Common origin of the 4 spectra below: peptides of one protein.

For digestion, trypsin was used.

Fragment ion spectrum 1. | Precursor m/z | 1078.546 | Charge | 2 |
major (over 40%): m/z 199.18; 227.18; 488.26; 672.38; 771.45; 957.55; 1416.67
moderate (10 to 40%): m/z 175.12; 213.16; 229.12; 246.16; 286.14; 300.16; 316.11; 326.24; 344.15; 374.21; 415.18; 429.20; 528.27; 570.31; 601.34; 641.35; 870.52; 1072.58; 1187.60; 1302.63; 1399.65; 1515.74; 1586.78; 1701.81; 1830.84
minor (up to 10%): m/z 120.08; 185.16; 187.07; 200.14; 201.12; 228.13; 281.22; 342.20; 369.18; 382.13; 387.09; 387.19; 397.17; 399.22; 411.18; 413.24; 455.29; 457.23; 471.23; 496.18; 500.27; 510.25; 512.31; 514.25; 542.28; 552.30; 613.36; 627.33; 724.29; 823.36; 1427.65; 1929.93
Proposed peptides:
#1 LIVEDAVNDDDSVVALNQAR, probability 99%
Assigned peaks: b2 at 227.18, y13 at 1416.67, y6 at 672.38, a2 at 199.18, y7 at 771.45, y4 at 488.26, y9 at 957.55, y5 at 601.34, y14 at 1515.74, int(VED) at 344.15, y11 at 1187.60, y12 at 1302.63, int(VEDA) at 415.18, y10 at 1072.58, y1 at 175.12, y15 at 1586.78, b3 at 326.24, int(VE) at 229.12, int(EDA) at 316.11, y13-NH3 at 1399.65, y16 at 1701.81, b6 at 641.35, y8 at 870.52, y3 at 374.21, y2 at 246.16, int(DAV) at 286.14, y17 at 1830.84, b5 at 570.31, int(IV) at 213.16, int(IVE) at 342.20, b5-H2O at 552.30, y4-NH3 at 471.23, int(IVED) at 457.23, b4 at 455.29, int(VE-CO) at 201.12, a6 at 613.36, int(LN-CO) at 200.14, int(LN) at 228.13, int(IV-CO) at 185.16, y18 at 1929.93, int(DA) at 187.07

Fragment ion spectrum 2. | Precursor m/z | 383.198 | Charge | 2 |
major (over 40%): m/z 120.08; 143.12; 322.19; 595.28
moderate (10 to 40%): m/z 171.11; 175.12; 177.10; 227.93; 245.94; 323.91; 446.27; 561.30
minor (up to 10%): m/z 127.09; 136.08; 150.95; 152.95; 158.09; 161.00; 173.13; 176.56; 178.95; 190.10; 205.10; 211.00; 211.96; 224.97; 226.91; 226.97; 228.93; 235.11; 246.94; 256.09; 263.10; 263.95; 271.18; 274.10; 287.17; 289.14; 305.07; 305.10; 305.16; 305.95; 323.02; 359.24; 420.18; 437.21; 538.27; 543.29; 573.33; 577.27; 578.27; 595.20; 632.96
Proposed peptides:
#1 GLGTDFR, probability 95%
Assigned peaks: a2 at 143.12, y2 at 322.19, y5 at 595.28, immonium F at 120.08, y1 at 175.12, b2 at 171.11, y5-H2O at 577.27, y2-NH3 at 305.16, y1-NH3 at 158.09, int(GTD-H2O) at 256.09, y3 at 437.21, int(GTD) at 274.10, int(DF-CO) at 235.11, y3-NH3 at 420.18, y5-H2O²⁺ at 289.14, int(DF) at 263.10

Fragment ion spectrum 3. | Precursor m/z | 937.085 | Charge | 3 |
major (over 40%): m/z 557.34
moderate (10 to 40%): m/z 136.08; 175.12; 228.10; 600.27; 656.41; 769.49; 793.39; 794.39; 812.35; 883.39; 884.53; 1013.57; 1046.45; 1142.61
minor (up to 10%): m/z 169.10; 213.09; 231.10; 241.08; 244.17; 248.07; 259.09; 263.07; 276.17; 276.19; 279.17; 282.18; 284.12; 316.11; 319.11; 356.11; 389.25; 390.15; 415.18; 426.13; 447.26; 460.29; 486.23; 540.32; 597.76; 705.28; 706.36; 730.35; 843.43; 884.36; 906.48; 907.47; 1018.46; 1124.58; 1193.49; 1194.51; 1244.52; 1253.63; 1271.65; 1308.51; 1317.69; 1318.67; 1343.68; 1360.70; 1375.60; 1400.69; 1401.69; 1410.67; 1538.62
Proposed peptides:
#1 AREENPDAYM[Oxidation]DTEEEEDLVPAITR, probability 99%
Assigned peaks: y5 at 557.34, b5 at 600.27, immonium Y at 136.08, y6 at 656.41, b7 at 812.35, b8 at 883.39, y7 at 769.49, b9 at 1046.45, y9 at 1013.57, y1 at 175.12, y10 at 1142.61, y11 at 1271.65, int(EE-H2O) at 241.08, b10 at 1193.49, y2 at 276.17, int(PA) at 169.10, b4 at 486.23, int(EE) at 259.09, int(PD) at 213.09, y5²⁺ at 279.17, int(M[Oxidation]D) at 263.07, a9 at 1018.46, y5-NH3 at 540.32, b11 at 1308.51, y4 at 460.29, int(PAI) at 282.18, int(PDA) at 284.12, y12+i at 1401.69, y3 at 389.25, b13 at 1538.62, b12²⁺ at 705.28, y12 at 1400.69, int(TE) at 231.10, y10-H2O at 1124.58, int(YM[Oxidation]D) at 426.13, b11-CH4SO at 1244.52, y11-H2O at 1253.63

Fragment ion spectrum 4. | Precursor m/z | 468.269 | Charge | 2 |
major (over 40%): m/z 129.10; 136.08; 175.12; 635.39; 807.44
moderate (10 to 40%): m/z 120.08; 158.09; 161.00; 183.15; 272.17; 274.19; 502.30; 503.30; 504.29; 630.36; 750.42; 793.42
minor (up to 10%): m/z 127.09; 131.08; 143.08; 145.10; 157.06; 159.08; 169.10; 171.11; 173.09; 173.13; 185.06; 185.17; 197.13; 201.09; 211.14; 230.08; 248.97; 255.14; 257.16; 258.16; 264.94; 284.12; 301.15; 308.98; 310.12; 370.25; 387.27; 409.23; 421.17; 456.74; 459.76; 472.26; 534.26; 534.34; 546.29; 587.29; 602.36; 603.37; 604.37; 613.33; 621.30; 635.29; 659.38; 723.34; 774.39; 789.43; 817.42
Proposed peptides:
#1 KGDTFLVR, probability 99%
Assigned peaks: y7 at 807.44, y1 at 175.12, y5 at 635.39, y6 at 750.42, immonium F at 120.08, y1-NH3 at 158.09, y2 at 274.19, y2-NH3 at 257.16, parent-NH3²⁺ at 459.76, y3 at 387.27, b2-NH3 at 169.10, b3-NH3 at 284.12, y3-NH3 at 370.25, y4 at 534.34, b3 at 301.15, y7-H2O at 789.43, int(GDTF) at 421.17

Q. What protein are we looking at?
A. Cell division cycle protein 48 (PTSG_01991, F2TZJ8, Salpingoeca rosetta).

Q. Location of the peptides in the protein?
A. LIVEDAVNDDDSVVALNQAR (23-42), KGDTFLVR (145-152), AREENPDAYMDTEEEEDLVPAITR (709-732), GLGTDFR (766-772).

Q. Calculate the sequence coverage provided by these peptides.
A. Of 805 residues, they cover 59 (7%).